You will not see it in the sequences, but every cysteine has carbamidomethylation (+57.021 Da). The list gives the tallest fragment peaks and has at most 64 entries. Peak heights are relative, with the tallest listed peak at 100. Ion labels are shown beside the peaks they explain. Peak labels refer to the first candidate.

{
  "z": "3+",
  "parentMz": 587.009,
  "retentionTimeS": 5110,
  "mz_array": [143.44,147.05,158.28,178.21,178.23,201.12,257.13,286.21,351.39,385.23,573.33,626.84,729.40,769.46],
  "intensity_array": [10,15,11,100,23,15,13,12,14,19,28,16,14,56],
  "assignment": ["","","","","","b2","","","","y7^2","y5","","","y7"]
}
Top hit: LSSLK(gg)FSLPVDLAVR, weak, 60%

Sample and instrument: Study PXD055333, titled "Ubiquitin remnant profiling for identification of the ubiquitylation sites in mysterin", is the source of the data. Sample origin: Homo sapiens. Conditions of this sample: strain: HEK293T; material: cells; genotype: mysterin RZ finger mutant (H4509A) overexpression; extract: K-ε-GG ubiquitin remnant peptide enrichment. Protease used: trypsin. Acquisition: HCD on Orbitrap Fusion Lumos.